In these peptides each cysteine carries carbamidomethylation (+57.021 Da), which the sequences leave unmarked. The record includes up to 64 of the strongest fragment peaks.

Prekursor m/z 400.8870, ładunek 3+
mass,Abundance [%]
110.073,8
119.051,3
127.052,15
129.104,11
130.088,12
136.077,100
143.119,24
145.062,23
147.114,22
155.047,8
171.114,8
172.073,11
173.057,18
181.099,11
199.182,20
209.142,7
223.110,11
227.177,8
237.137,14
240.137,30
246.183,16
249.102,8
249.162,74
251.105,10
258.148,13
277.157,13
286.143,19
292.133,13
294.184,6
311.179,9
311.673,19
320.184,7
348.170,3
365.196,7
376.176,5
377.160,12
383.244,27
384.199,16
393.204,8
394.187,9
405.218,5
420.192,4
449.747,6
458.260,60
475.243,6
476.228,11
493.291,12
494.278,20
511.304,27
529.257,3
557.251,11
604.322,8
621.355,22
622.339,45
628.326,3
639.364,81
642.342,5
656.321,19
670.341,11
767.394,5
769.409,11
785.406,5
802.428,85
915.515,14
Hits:
  DGILYQQHVK [0.99]
Modified residues: none; Elemental formula: C54H85N15O16; Calculated monoisotopic mass: 1199.6299 Da; Intensity explained: 78%; Backbone bonds with an ion: 8 of 9; Taxon: Homo sapiens
Explained peaks: Y immonium (136.08) | y6 (802.43) | y5 (639.36) | internal LY-CO (249.16) | y7++ (458.26) | y5-NH3 (622.34) | y4 (511.30) | y3 (383.24) | internal GI-CO (143.12) | a2 (145.06) | y1 (147.11) | internal IL-CO (199.18) | y4-NH3 (494.28) | b3 (286.14) | y5-NH3++ (311.67) | b2 (173.06) | y2 (246.18) | y7 (915.52) | internal HV (237.14) | internal YQ (292.13) | internal LY (277.16) | a3 (258.15) | y4-H2O (493.29) | y1-NH3 (130.09) | internal YQQH (557.25) | y1-H2O (129.10) | internal QQH (394.19) | b2-H2O (155.05) | internal IL (227.18) | internal GI (171.11) | H immonium (110.07) | y6-NH3++ (393.20) | y5++ (320.18) | internal QHV (365.20) | internal HV-CO (209.14) | y7-NH3++ (449.75) | y6-NH3 (785.41) | internal LYQ (405.22) | internal YQQ (420.19)

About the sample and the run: Species sampled: Homo sapiens. Peptides were produced with trypsin as the protease. The fragments were produced by HCD.